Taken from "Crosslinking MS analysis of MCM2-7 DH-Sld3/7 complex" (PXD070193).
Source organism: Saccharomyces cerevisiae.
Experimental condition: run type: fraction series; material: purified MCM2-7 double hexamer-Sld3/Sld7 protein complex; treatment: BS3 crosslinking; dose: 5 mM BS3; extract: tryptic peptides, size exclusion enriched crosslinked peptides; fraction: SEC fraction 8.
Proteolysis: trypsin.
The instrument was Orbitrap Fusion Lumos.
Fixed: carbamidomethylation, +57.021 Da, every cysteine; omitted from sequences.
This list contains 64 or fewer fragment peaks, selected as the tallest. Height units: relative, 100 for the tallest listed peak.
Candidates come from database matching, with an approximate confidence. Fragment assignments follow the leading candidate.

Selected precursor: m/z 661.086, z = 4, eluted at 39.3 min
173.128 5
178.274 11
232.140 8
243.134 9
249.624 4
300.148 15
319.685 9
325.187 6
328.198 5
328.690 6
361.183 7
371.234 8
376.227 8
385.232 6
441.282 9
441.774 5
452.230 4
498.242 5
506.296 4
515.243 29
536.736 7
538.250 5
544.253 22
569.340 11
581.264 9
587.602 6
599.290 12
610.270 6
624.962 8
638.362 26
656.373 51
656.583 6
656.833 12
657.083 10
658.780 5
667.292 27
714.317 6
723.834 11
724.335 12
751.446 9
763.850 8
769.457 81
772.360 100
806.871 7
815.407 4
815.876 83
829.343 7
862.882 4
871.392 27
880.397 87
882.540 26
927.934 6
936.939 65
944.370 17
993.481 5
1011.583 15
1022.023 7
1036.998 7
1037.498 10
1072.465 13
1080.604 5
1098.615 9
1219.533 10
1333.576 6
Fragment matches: 232.140 -> y2 +GR, 361.183 -> y3 +E, 498.242 -> y4 +H, 249.624 -> y4(2+), 599.290 -> y5 +T, 300.148 -> y5(2+), 714.317 -> y6 +D, 829.343 -> y7 +D, 944.370 -> y8 +D, 1072.465 -> y9 +K, 536.736 -> y9(2+), 1219.533 -> y10 +F, 610.270 -> y10(2+), 1333.576 -> y11 +N, 667.292 -> y11(2+), 723.834 -> y12(2+) +L, 772.360 -> y13(2+) +P, 515.243 -> y13(3+), 815.876 -> y14(2+) +S, 544.253 -> y14(3+), 880.397 -> y15(2+) +E, 936.939 -> y16(2+) +I, 624.962 -> y16(3+), 993.481 -> y17(2+) +I, 1036.998 -> y18(2+) +S, 328.198 -> b3 +KAQ, 441.282 -> b4 +L, 569.340 -> b5 +Q, 656.373 -> b6 +S, 328.690 -> b6(2+), 769.457 -> b7 +I, 385.232 -> b7(2+), 882.540 -> b8 +I, 441.774 -> b8(2+), 1011.583 -> b9 +E, 506.296 -> b9(2+), 1098.615 -> b10 +S, 1022.023 -> b18(2+), 658.780 -> y11-NH3(2+), 763.850 -> y13-NH3(2+), 806.871 -> y14-H2O(2+), 871.392 -> y15-H2O(2+), 927.934 -> y16-H2O(2+), 638.362 -> b6-H2O, 319.685 -> b6-H2O(2+), 751.446 -> b7-H2O, 376.227 -> b7-H2O(2+), 1080.604 -> b10-H2O, 656.583 -> parent-H2O(4+), 656.833 -> parent-NH3(4+), 243.134 -> int. IE, 325.187 -> int. PLN, 657.083 -> parent-NH3(4+) M+1, 724.335 -> y12(2+) M+1, 1037.498 -> y18(2+) M+1
Suggested sequence: KAQLQSIIESPLNFKDDDTHEGR 99%
Modified residues: none | Chemical formula: C113H181N33O40 | Matched intensity: 95% | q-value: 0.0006 | Protein: DNA replication regulator SLD3 (SLD3, P53135) | Species: Saccharomyces cerevisiae